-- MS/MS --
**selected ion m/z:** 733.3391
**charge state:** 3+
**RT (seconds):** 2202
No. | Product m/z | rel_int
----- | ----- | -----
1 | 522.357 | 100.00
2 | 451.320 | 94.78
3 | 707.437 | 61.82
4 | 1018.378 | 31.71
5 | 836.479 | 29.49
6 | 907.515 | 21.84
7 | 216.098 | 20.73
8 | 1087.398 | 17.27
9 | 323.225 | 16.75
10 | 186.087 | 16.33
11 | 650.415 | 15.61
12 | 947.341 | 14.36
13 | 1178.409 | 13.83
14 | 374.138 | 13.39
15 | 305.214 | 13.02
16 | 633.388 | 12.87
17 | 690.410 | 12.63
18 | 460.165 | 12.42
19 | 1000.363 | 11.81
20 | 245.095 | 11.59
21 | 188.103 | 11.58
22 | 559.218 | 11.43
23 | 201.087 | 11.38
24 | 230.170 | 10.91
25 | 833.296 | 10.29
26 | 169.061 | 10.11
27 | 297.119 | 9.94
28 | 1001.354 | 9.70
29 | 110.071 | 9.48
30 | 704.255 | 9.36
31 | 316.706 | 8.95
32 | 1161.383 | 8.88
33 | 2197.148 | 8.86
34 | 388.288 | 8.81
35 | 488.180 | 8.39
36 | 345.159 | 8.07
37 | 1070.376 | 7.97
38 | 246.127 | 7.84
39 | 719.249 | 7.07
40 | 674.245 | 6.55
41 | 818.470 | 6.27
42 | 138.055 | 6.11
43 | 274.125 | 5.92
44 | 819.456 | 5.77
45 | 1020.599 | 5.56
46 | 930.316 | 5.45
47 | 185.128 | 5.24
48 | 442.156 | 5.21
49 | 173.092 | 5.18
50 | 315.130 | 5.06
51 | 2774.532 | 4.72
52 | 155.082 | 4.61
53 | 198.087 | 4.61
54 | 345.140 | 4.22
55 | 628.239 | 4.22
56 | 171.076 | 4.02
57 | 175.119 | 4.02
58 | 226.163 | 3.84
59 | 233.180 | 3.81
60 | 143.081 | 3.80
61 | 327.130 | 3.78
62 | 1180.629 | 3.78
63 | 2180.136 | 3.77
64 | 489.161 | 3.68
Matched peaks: [(451.320, "y1 +K[+304.2071]"), (226.163, "y1(2+)"), (522.357, "y2 +A"), (650.415, "y3 +Q"), (707.437, "y4 +G"), (836.479, "y5 +E"), (907.515, "y6 +A"), (1020.599, "y7 +L"), (1180.629, "y8 +C[+57.0215]"), (216.098, "b2 +NT"), (345.140, "b3 +E"), (460.165, "b4 +D"), (704.255, "b6 +PM[+15.9949]"), (833.296, "b7 +E"), (947.341, "b8 +N"), (1018.378, "b9 +A"), (1178.409, "b10 +C[+57.0215]"), (633.388, "y3-NH3"), (690.410, "y4-NH3"), (818.470, "y5-H2O"), (819.456, "y5-NH3"), (198.087, "b2-H2O"), (327.130, "b3-H2O"), (442.156, "b4-H2O"), (930.316, "b8-NH3"), (1000.363, "b9-H2O"), (1001.354, "b9-NH3"), (1161.383, "b10-NH3"), (188.103, "a2"), (173.092, "AE-CO internal"), (185.128, "LA internal"), (186.087, "NA internal"), (201.087, "AE internal"), (245.095, "PM[+15.9949] internal"), (297.119, "ENA-H2O internal"), (315.130, "ENA internal"), (345.159, "AC[+57.0215]L internal"), (374.138, "PM[+15.9949]E internal"), (488.180, "PM[+15.9949]EN internal"), (489.161, "EDPM[+15.9949] internal"), (559.218, "PM[+15.9949]ENA internal"), (719.249, "PM[+15.9949]ENAC[+57.0215] internal"), (305.214, "cleaved tag")]
Best match: NTEDPM[+15.9949]ENAC[+57.0215]LAEGQAK[+304.2071] [fairly confident] / NTEDP[+15.9949]MENAC[+57.0215]LAEGQAK[+304.2071] [doubtful]
The fragments leave the site open.
Chemical formula: C82[13C]7H145N23[15N]2O35S2; Monoisotopic mass: 2196.9952 Da; Mass error: +0.1 ppm; Matched intensity: 81%; Cleavages seen: 14 of 16; Organism: Rattus norvegicus; Residues the ladder does not order: N1-T2, P5-M6

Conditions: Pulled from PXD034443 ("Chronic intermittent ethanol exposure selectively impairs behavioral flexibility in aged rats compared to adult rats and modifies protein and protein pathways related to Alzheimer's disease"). The sample was obtained from Rattus norvegicus. The sample: material: hippocampus; time: young adult (8 weeks old at start); tmt mix: ethanol gavage and water gavage rats; fraction: 23. The digesting enzyme was trypsin. MS instrument: Q Exactive HF.